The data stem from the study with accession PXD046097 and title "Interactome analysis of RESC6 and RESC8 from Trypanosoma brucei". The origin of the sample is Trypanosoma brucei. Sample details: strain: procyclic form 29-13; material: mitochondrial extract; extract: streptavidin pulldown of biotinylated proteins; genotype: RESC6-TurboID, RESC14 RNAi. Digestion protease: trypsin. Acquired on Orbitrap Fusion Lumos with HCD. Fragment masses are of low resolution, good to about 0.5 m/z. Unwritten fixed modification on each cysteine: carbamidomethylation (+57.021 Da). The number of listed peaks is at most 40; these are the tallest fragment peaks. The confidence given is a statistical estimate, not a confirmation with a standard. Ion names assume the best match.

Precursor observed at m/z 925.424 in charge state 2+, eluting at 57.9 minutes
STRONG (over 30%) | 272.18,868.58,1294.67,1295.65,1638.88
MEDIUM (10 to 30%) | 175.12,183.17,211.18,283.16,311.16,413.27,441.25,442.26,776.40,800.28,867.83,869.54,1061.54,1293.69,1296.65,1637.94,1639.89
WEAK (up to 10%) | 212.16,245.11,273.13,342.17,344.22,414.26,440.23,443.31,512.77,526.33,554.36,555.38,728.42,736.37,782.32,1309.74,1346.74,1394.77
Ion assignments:
ion	m/z
y1	175.12
y2	272.18
a2	283.16
b2	311.16
b3	440.23
y6	776.40
y9	1061.54
y11	1309.74
First choice: YFETTM(ox)ADVFELDPR, probability 0.99
PTMs: oxidation on M6
Chemical formula: C83H120N18O28S
Calculated mass: 1848.8240 Da
Intensity explained: 26%
Cleavages seen: 7 of 14
Protein's organism: Trypanosoma brucei
Residues whose order the peaks leave open: Y1-F2, T5-M6, A7-V9, F10-D13